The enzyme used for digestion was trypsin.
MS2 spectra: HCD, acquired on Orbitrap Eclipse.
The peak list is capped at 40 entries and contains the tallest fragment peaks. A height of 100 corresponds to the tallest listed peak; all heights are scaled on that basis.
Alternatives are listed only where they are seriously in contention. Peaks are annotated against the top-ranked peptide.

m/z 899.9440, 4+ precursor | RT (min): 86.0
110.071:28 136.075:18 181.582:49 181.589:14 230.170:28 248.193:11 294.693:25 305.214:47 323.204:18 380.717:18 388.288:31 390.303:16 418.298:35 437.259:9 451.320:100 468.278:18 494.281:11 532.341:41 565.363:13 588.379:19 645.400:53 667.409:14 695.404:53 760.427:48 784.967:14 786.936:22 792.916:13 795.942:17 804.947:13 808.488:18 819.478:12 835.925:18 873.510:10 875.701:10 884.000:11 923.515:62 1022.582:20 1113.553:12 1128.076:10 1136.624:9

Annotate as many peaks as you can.
451.320 [y1]; 588.379 [y2]; 294.693 [y2^2]; 645.400 [y3]; 323.204 [y3^2]; 760.427 [y4]; 380.717 [y4^2]; 873.510 [y5]; 437.259 [y5^2]; 494.281 [y6^2]; 418.298 [b1]; 532.341 [b2]; 695.404 [b3]; 808.488 [b4]; 923.515 [b5]; 1022.582 [b6]; 1136.624 [b7]; 784.967 [b8^2]; 819.478 [b9-H3PO4^2]; 884.000 [b10-H3PO4^2]; 390.303 [a1]; 667.409 [a3]; 110.071 [H immonium]; 136.075 [Y immonium]; 305.214 [intact tag]

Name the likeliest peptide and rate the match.
[TMTpro]-INYIDVNK[TMTpro]S[Phospho]EEENDEENIDGHK[TMTpro] (prob. 0.99)